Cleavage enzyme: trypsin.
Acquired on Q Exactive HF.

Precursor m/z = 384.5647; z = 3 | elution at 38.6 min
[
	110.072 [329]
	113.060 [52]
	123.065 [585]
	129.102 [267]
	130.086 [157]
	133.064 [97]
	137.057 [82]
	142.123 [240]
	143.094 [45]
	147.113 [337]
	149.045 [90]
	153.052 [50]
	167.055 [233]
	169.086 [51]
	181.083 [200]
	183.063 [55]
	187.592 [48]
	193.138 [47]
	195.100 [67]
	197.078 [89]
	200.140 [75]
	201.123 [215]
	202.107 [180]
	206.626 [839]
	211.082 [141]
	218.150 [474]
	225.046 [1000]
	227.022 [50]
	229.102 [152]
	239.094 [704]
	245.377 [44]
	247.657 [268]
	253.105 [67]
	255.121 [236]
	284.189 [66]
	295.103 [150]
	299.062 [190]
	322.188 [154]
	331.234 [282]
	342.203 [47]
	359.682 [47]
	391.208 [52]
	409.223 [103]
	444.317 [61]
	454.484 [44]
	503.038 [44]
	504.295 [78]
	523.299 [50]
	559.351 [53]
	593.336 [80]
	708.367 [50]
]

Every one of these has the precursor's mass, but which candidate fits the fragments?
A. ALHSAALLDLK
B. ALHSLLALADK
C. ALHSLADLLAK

C: ALHSLADLLAK.

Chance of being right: 99%
Peak identities:
- imm. H, 110.07
- y1-H2O, 129.10
- y1-NH3, 130.09
- y1, 147.11
- y2-H2O, 200.14
- y2-NH3, 201.12
- y2, 218.15
- b3, 322.19
- y3, 331.23
- internal-DLL, 342.20
- b4-H2O, 391.21
- b4, 409.22
- y4, 444.32
- b5-H2O, 504.30
- y5, 559.35
- b6, 593.34
- b7, 708.37